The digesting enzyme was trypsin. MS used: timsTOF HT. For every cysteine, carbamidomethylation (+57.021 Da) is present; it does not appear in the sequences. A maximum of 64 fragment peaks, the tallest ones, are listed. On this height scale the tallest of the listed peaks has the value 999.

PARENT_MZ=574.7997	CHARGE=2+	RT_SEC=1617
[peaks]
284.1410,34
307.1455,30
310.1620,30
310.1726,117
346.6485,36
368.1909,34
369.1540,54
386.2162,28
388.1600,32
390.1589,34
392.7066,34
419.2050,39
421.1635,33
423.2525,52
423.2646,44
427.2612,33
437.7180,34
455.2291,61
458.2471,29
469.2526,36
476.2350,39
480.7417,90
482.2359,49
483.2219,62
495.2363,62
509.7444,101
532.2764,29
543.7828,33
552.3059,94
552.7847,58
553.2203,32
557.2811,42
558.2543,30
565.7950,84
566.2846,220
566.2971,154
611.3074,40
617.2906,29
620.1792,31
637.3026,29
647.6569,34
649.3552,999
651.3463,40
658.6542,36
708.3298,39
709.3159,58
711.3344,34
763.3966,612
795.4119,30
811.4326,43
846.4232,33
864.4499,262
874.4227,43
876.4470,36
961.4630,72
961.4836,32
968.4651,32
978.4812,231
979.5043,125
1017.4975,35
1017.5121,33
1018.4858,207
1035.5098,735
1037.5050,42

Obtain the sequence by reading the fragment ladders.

Precursor m/z 574.7997 at 2+ works out to 1147.585 Da neutral mass.

The y series is read from the C-terminus and starts from water plus a proton (19.018):
y2 310.1726: +291.1548 = a gap that could be K + Y
y3 423.2646: +113.0920 = L/I
y4 552.3059: +129.0413 = E
y5 649.3552: +97.0493 = P
y6 763.3966: +114.0414 = N
y7 864.4499: +101.0533 = T
y8 978.4812: +114.0313 = N
y9 1035.5098: +57.0286 = G
Going from the last y ion to the whole peptide (MH+): 113.08 = L/I

That gives LGNTNPEL[291.1548 Da]; these steps do not settle the rest. Leu and Ile weigh the same, so both are written L.

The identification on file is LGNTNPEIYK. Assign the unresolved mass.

291.1548 = YK (calculated 291.158)
Whole peptide: calculated 1147.587 Da, measured 1147.585.

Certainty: 99%
What each peak is: y2 at 310.17 | b4-H2O at 368.19 | y3 at 423.26 | y8-H2O^2 at 480.74 | b5-H2O at 482.24 | b5-NH3 at 483.22 | y9-NH3^2 at 509.74 | y4 at 552.31 | parent-H2O^2 at 565.80 | parent-NH3^2 at 566.28 | y5 at 649.36 | b7-H2O at 708.33 | b7-NH3 at 709.32 | y6 at 763.40 | y7-H2O at 846.42 | y7 at 864.45 | y8-NH3 at 961.46 | y8 at 978.48 | y9-H2O at 1017.50 | y9-NH3 at 1018.49 | y9 at 1035.51